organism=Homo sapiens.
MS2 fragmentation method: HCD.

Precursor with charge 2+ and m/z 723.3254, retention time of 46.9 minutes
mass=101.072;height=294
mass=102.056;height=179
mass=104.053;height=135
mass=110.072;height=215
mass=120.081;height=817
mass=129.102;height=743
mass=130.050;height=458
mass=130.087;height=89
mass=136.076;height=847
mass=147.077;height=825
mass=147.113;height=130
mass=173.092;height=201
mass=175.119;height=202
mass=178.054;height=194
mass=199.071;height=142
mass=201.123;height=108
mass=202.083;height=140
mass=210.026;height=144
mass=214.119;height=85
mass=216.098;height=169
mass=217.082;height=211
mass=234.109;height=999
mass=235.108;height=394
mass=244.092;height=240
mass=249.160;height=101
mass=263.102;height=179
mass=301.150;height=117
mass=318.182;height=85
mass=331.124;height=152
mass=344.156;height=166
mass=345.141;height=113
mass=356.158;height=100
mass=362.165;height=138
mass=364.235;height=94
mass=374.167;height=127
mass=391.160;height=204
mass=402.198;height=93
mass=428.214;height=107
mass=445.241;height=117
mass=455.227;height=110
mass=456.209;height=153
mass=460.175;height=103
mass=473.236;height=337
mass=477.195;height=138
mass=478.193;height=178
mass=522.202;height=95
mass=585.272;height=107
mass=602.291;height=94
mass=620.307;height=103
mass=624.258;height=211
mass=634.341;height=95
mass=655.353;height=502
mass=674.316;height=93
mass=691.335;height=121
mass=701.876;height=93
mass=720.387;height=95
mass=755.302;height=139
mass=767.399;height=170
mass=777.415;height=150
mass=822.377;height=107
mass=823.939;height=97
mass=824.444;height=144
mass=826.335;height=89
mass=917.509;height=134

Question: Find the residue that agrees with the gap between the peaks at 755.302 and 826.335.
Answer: Spacing 71.033 -> alanine (A), residue mass 71.037.

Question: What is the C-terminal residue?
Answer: Q = glutamine.

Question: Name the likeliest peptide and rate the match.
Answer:
1. ATSNVFAMFDQSQ (confidence 99%)

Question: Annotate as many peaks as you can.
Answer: 101.072 = imm(Q); 104.053 = imm(M); 120.081 = imm(F); 130.050 = y1-NH3; 147.077 = y1; 173.092 = b2; 202.083 = internal SN; 214.119 = internal NV; 216.098 = y2-H2O; 217.082 = y2-NH3; 234.109 = y2; 235.108 = internal FD-CO; 244.092 = internal DQ; 263.102 = internal FD; 301.150 = internal SNV; 318.182 = internal VFA; 331.124 = internal DQS; 344.156 = y3-H2O; 345.141 = y3-NH3; 356.158 = b4-H2O; 362.165 = y3; 374.167 = b4; 391.160 = internal FDQ; 402.198 = internal TSNV; 445.241 = a5; 455.227 = b5-H2O; 456.209 = b5-NH3; 460.175 = y4-NH3; 473.236 = b5; 477.195 = y4; 478.193 = internal FDQS; 522.202 = internal MFDQ; 602.291 = b6-H2O; 620.307 = b6; 624.258 = y5; 674.316 = b7-NH3; 691.335 = b7; 755.302 = y6; 822.377 = b8; 826.335 = y7

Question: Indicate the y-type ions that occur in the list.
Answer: y1, y2, y3, y4, y5, y6 and y7.